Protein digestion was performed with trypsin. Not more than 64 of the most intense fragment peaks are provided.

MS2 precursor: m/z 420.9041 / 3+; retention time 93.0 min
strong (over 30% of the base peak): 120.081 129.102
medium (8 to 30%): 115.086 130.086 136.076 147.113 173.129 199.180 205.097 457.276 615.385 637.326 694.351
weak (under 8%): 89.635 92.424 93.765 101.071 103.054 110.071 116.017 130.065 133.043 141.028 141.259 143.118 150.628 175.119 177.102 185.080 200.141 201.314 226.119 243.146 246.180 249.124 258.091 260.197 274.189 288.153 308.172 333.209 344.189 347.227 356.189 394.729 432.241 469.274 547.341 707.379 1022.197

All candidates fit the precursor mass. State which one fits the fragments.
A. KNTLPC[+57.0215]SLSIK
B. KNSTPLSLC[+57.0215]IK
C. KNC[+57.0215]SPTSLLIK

Option A: KNTLPC[+57.0215]SLSIK. Match counts for b and y ions: 8 for A, 3 for B and 3 for C.

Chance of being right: 99%
Fragment matches: 129.10 y1-H2O; 130.09 y1-NH3; 133.04 imm. C(cam); 147.11 y1; 226.12 b2-NH3; 243.15 b2; 260.20 y2; 344.19 b3; 347.23 y3; 457.28 b4; 547.34 y5; 707.38 y6